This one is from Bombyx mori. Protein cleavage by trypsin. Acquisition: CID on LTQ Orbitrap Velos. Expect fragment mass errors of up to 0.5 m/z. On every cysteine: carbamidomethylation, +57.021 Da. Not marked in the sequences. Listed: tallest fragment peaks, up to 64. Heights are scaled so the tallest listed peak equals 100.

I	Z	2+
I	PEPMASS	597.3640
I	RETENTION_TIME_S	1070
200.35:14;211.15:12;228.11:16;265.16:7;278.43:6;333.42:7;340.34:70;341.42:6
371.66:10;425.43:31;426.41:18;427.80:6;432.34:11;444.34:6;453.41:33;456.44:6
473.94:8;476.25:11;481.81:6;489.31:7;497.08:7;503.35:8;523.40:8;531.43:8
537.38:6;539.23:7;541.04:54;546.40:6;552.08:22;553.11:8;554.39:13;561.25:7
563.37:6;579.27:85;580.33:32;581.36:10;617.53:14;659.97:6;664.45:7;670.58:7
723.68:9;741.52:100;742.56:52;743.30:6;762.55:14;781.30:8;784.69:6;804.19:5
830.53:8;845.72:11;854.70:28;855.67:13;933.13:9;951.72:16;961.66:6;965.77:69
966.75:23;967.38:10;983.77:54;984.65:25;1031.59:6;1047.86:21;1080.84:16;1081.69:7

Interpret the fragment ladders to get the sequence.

Precursor at m/z 597.3640 and 2+, hence neutral mass 1192.713 Da.

In the y series, reading runs from the C-terminus and begins at water plus a proton (19.018):
y(n) 333.42: +314.40 = maybe K/Q + W; order not shown
y(n) 432.34: +98.92 = V
y(n) 531.43: +99.09 = V
y(n) 741.52: +210.09 = maybe L/I + P; order not shown
y(n) 854.70: +113.18 = L/I
y(n) 983.77: +129.07 = E
y(n) 1080.84: +97.07 = P
Remainder from the last y ion to MH+: 112.88 = L/I

With a proton (1.007) as the starting point, the b ladder from the N-terminus reads:
b2 211.15: +210.14 = maybe L/I + P; order not shown
b3 340.34: +129.19 = E
b4 453.41: +113.07 = L/I
b(n) 762.55: +309.14 = a gap that this step does not resolve
b(n) 1047.86: +285.31 = maybe E + R, or V + W; order not shown
Subtracting water and the last b ion from MH+: 127.85 = K/Q

Given the precursor mass, the b ion at 1047.86 and the y ion at 333.42 break bonds that are 186.55 apart: maybe W, or A + D, or E + G, or S + V; order not shown

Partial sequence: LPEL{210.09}VV{186.55}(K/Q). Each L may be isoleucine.

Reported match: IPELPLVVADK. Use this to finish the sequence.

210.09 = PL (calculated 210.137)
186.55 = AD (calculated 186.064)
Its calculated mass is 1192.707 Da, and the precursor gives 1192.713.

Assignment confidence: 0.99
Ion assignments: {"211.15": "b2", "333.42": "y3", "340.34": "b3", "371.66": "y7^2+", "425.43": "a4", "432.34": "y4", "453.41": "b4", "531.43": "y5", "541.04": "y10^2+", "723.68": "y7-H2O", "741.52": "y7", "742.56": "y7 13C", "762.55": "b7", "854.70": "y8", "855.67": "y8 13C", "983.77": "y9", "984.65": "y9 13C", "1047.86": "b10", "1080.84": "y10", "1081.69": "y10 13C"}